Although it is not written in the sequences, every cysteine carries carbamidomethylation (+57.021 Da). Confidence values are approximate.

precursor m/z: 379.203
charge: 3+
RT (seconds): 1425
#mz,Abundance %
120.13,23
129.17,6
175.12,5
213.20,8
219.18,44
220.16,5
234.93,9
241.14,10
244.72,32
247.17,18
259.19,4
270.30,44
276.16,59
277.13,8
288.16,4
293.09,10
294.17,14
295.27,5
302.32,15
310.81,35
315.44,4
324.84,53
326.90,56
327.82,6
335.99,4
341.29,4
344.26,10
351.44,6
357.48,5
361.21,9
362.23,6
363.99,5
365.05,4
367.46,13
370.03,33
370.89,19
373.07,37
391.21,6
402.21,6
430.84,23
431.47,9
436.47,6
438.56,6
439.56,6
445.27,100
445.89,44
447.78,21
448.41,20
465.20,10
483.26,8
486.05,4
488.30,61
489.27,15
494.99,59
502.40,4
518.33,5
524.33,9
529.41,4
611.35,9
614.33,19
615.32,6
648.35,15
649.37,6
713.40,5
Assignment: FVKLCPDTR (prob. 99%)
Modifications: only the fixed ones
Calculated mass: 1134.5856 Da
Matched intensity: 45%
Cleavages seen: 5 of 8
Residues whose order the peaks leave open: K3-P6
Peak labels:
- 120.13: imm. F
- 175.12: y1
- 219.18: a2
- 244.72: y4²⁺ or b4²⁺
- 247.17: b2
- 259.19: y2-NH3
- 276.16: y2
- 324.84: y5²⁺ or b5²⁺
- 391.21: y3
- 430.84: b7²⁺
- 445.27: y7²⁺
- 488.30: y4 or b4
- 494.99: y8²⁺
- 648.35: b5 or y5

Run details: Fragmentation by CID; spectra measured on Orbitrap Fusion ETD. MS2 resolution: low (0.5 m/z tolerance). These are synthetic peptides, not a digest.